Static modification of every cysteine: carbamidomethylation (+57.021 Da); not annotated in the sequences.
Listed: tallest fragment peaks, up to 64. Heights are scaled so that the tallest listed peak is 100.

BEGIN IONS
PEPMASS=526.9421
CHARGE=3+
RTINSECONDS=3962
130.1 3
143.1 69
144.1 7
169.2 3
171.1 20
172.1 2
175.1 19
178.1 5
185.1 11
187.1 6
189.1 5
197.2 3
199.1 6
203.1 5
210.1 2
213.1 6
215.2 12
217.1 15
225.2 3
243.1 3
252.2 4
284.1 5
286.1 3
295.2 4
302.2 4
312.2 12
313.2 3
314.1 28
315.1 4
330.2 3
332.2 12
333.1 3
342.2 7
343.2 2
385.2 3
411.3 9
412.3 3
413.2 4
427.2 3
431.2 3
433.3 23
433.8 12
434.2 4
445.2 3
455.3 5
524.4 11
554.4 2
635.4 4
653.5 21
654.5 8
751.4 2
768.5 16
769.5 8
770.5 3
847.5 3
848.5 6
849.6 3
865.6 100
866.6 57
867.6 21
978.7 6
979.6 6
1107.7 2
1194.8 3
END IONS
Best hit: GLVDSELPDELVHR (very strong, 99%)
Precursor mass error: -0.3 ppm
Explained peaks:
175.1 y1
312.2 y2
411.3 y3
524.4 y4
653.5 y5
768.5 y6
865.6 y7
433.3 y7++
978.7 y8
1107.7 y9
554.4 y9++
1194.8 y10
171.1 b2
385.2 b4
295.2 y2-NH3
635.4 y5-H2O
751.4 y6-NH3
847.5 y7-H2O
252.2 b3-H2O
143.1 a2
412.3 y3 13C
654.5 y5 13C
769.5 y6 13C
866.6 y7 13C

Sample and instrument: Digestion: trypsin. Fragment ions were generated by HCD. MS2 resolution: low (0.5 m/z tolerance).